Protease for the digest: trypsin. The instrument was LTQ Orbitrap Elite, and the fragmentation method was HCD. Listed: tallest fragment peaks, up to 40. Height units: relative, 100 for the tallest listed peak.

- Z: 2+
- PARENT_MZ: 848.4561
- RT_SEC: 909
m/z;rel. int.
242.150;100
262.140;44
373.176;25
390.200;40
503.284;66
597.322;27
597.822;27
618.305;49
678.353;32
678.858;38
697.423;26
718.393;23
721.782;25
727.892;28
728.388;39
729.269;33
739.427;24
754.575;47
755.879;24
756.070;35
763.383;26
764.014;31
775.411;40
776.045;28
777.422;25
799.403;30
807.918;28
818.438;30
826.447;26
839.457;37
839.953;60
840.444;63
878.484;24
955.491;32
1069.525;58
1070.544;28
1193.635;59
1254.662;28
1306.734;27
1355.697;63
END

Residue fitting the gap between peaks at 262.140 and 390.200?
Between the peaks lies a gap of 128.060, matching glutamine (Q), for which the residue mass is 128.059.

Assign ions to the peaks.
242.150 b3, 262.140 y2, 373.176 y3-NH3, 390.200 y3, 503.284 y4, 597.322 b11 2+, 597.822 b11 2+ isotope, 618.305 y5, 678.353 y11 2+, 678.858 y11 2+ isotope, 727.892 y12 2+, 728.388 y12 2+ isotope, 775.411 b14 2+, 777.422 y13 2+, 818.438 y7, 839.457 precursor-H2O 2+, 839.953 precursor-NH3 2+, 878.484 b8, 955.491 y8, 1069.525 y9, 1193.635 b11, 1254.662 y10, 1306.734 b12, 1355.697 y11

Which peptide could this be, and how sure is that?
AAVVTK[Carbamidomethyl]NHTVDIQDK - 90%

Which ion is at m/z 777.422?
m/z 777.422 is due to y13 2+, that is, the last 13 residues (VVTKNHTVDIQDK), charge 2+.

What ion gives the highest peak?
The ion at m/z 242.150 is b3, corresponding to the first 3 residues (AAV), charge 1+.